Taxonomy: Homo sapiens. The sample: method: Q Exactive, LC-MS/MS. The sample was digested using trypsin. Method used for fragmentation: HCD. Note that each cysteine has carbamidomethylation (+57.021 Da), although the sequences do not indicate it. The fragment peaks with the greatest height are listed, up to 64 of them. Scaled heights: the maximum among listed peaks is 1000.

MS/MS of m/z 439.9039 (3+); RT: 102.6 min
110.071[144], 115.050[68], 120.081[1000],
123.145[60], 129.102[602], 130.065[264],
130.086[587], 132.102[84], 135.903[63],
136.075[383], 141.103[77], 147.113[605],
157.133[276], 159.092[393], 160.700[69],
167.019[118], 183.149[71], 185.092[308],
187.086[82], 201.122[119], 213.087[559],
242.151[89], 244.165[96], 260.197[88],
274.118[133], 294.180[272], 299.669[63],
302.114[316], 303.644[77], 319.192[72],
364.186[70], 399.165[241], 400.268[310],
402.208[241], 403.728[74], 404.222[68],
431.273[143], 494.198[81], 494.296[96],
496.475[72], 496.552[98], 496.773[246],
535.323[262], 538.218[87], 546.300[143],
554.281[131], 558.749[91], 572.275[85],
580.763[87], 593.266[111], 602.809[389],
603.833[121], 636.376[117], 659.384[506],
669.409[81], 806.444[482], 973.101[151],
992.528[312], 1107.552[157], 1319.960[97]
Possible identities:
#1 IPDWFLN(deam)RQK - almost certain, 98%
Modified residues: deamidation on N7
Calculated mass: 1316.6877 Da
Explained intensity: 62%
Cleavages seen: 8 of 9
Protein match: Small ribosomal subunit protein uS13 (RPS18, P62269)
Location: 79-88
Precursor neutral mass: 1316.690 Da
Assigned peaks:
110.071[144] <unassigned>, 115.050[68] <unassigned>, 120.081[1000] <F immonium>,
123.145[60] <unassigned>, 129.102[602] <y1-H2O>, 130.065[264] <unassigned>,
130.086[587] <y1-NH3>, 132.102[84] <unassigned>, 135.903[63] <unassigned>,
136.075[383] <unassigned>, 141.103[77] <unassigned>, 147.113[605] <y1>,
157.133[276] <unassigned>, 159.092[393] <W immonium>, 160.700[69] <unassigned>,
167.019[118] <unassigned>, 183.149[71] <a2>, 185.092[308] <int. PD-CO>,
187.086[82] <unassigned>, 201.122[119] <unassigned>, 213.087[559] <int. PD>,
242.151[89] <unassigned>, 244.165[96] <unassigned>, 260.197[88] <unassigned>,
274.118[133] <int. DW-CO>, 294.180[272] <unassigned>, 299.669[63] <unassigned>,
302.114[316] <int. DW>, 303.644[77] <unassigned>, 319.192[72] <unassigned>,
364.186[70] <unassigned>, 399.165[241] <int. PDW>, 400.268[310] <unassigned>,
402.208[241] <y9+++>, 403.728[74] <y6++>, 404.222[68] <unassigned>,
431.273[143] <y3>, 494.198[81] <unassigned>, 494.296[96] <unassigned>,
496.475[72] <unassigned>, 496.552[98] <unassigned>, 496.773[246] <y7++>,
535.323[262] <unassigned>, 538.218[87] <unassigned>, 546.300[143] <y4>,
554.281[131] <y8++>, 558.749[91] <unassigned>, 572.275[85] <unassigned>,
580.763[87] <unassigned>, 593.266[111] <unassigned>, 602.809[389] <y9++>,
603.833[121] <unassigned>, 636.376[117] <unassigned>, 659.384[506] <y5>,
669.409[81] <unassigned>, 806.444[482] <y6>, 973.101[151] <unassigned>,
992.528[312] <y7>, 1107.552[157] <y8>, 1319.960[97] <unassigned>